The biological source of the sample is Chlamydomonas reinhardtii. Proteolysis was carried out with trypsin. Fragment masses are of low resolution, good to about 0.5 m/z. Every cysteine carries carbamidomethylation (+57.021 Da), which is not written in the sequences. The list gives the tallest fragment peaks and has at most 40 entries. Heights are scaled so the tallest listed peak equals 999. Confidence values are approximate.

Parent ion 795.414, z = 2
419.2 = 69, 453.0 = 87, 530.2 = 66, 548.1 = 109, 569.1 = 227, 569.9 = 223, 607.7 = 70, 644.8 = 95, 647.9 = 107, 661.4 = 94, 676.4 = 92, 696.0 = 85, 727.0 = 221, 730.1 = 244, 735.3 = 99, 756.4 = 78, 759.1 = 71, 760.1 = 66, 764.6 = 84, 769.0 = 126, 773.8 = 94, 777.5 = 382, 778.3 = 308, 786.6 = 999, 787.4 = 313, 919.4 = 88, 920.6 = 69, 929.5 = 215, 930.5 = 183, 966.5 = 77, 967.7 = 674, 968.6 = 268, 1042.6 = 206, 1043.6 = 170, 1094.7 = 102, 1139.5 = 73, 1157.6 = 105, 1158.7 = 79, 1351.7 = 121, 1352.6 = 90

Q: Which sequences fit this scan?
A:
1) HTGHDLPLQATPFR	almost certain

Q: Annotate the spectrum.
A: 419.2 y3; 530.2 b5-H2O; 548.1 b5; 647.9 y11²⁺; 661.4 b6; 676.4 y12²⁺; 727.0 y13²⁺; 786.6 precursor-H2O²⁺; 929.5 y8; 1042.6 y9; 1043.6 y9 iso1; 1139.5 y10-H2O; 1157.6 y10; 1158.7 y10 iso1; 1351.7 y12; 1352.6 y12 iso1

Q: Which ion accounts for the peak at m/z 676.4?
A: The peak at m/z 676.4 is assigned to y12²⁺, which represents the last 12 residues (GHDLPLQATPFR), charge 2+.